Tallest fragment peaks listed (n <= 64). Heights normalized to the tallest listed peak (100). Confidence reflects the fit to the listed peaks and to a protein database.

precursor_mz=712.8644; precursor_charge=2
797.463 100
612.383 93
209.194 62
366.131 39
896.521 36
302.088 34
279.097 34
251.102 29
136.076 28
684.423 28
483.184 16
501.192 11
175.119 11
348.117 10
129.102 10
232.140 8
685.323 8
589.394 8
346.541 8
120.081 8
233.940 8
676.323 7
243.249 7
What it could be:
- YDSYVGQPGIIGR, probability 99%
PTMs: none
Monoisotopic mass: 1423.7096 Da
Error: +3.3 ppm
Cleavages seen: 6 of 12
Peak annotations:
797.463 100 [y8]
612.383 93 [y6]
209.194 62 [n/a]
366.131 39 [b3]
896.521 36 [n/a]
302.088 34 [n/a]
279.097 34 [b2]
251.102 29 [a2]
136.076 28 [imm(Y)]
684.423 28 [n/a]
483.184 16 [n/a]
501.192 11 [n/a]
175.119 11 [y1]
348.117 10 [b3-H2O]
129.102 10 [n/a]
232.140 8 [y2]
685.323 8 [n/a]
589.394 8 [n/a]
346.541 8 [n/a]
120.081 8 [n/a]
233.940 8 [n/a]
676.323 7 [n/a]
243.249 7 [n/a]

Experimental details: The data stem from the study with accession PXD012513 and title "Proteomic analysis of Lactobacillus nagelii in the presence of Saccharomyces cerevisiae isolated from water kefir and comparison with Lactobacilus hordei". The sample: organism: Liquorilactobacillus hordei; strain: TMW 1.1822; material: whole culture cells; treatment: none (single culture); time: 10 hour; medium: water kefir medium. Digest: trypsin. Fragmentation was carried out by HCD, with Q Exactive HF as the instrument.